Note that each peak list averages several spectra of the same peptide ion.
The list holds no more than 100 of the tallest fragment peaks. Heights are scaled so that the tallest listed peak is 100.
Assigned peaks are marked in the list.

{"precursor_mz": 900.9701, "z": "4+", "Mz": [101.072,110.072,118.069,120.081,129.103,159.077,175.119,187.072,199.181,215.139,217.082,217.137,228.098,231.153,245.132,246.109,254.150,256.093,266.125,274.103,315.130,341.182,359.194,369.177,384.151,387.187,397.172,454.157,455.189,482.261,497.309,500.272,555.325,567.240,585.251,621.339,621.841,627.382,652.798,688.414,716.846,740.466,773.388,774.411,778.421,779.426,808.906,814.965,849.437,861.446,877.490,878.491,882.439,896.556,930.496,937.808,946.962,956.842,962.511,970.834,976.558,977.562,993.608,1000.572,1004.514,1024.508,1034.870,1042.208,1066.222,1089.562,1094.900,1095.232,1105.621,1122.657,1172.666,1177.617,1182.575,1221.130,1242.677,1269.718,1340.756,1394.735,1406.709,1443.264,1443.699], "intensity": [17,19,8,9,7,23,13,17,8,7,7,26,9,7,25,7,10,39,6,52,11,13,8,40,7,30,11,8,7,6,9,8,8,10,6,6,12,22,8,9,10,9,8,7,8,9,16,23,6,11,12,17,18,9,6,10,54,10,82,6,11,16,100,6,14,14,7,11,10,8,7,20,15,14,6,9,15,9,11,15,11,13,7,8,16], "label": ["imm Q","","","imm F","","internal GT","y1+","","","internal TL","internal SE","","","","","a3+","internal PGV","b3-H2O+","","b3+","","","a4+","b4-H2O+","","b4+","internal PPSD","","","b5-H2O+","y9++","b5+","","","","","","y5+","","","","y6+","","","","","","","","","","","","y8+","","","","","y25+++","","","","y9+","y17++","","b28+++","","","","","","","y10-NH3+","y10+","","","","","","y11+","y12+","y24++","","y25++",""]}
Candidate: DGTLISEPPSDFQVDRFDKLAFEPGVIPELLR
Probability correct: 0.90
Competing matches: none in contention
Modified residues: none
Backbone bonds with an ion: 15 of 31

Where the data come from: Taxonomy: Escherichia coli. Fragmentation type: HCD.